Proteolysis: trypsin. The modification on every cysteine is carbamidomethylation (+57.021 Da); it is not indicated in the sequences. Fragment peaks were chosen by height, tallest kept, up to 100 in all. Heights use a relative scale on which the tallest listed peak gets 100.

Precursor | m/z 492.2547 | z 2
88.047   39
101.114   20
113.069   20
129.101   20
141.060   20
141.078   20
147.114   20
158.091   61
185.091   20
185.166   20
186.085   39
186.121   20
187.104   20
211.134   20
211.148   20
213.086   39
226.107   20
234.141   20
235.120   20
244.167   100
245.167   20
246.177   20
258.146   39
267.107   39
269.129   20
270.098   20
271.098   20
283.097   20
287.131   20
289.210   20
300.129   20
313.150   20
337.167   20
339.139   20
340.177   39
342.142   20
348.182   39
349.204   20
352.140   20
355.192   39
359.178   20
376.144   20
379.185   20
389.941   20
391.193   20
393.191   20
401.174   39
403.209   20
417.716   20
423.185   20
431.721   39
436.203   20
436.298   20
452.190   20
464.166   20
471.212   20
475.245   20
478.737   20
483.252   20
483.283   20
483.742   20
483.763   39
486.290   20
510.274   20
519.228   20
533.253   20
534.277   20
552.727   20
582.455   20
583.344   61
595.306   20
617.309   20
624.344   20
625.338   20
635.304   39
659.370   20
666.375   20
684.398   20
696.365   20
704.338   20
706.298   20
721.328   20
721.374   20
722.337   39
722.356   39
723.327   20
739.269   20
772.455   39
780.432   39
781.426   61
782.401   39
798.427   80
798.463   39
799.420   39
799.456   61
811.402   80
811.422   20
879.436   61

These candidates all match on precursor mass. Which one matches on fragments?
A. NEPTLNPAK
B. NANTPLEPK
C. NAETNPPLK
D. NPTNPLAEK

Answer: B
Matched b and y ions per candidate: 1 for A, 9 for B, 3 for C and 2 for D.

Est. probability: 0.90
Peak assignments: 129.101: y1-H2O; 147.114: y1; 158.091: a2; 186.085: b2; 244.167: y2; 245.167: y2 13C; 283.097: b3-NH3; 287.131: int(ANT); 300.129: b3; 313.150: int(NTP); 355.192: y3-H2O; 391.193: y7-NH3++; 401.174: b4; 483.252: precursor-H2O++; 483.742: precursor-NH3++; 486.290: y4; 583.344: y5; 666.375: y6-H2O; 684.398: y6; 722.356: b7-H2O; 723.327: b7-NH3; 780.432: y7-H2O; 781.426: y7-NH3; 798.427: y7; 799.420: y7 13C